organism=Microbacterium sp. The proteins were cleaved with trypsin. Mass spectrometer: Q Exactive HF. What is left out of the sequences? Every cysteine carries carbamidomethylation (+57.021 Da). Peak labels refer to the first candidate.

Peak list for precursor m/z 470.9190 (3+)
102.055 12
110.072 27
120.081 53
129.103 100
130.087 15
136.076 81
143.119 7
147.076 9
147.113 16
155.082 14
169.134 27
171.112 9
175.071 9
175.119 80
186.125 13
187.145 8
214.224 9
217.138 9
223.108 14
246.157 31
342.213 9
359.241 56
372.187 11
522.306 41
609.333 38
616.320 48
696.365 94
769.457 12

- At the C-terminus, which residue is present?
  The residue is arginine (R).

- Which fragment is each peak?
  - y1+ +R, 175.119
- y2+ +A, 246.157
- y3+ +L, 359.241
- y4+ +Y, 522.306
- y5+ +S, 609.333
- y6+ +S, 696.365
- b6+, 616.320
- y3-NH3+, 342.213
- a2+, 217.138
- int AV-CO, 143.119
- int SS-CO, 147.076
- int AV, 171.112
- int SS, 175.071
- int KG, 186.125
- int KGDA, 372.187
- Y immonium, 136.076

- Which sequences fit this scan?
  LMKGDAVSSYLAR [confident, 99%]

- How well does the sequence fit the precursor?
  The theoretical m/z is 470.9185, which gives an error of +1.1 ppm.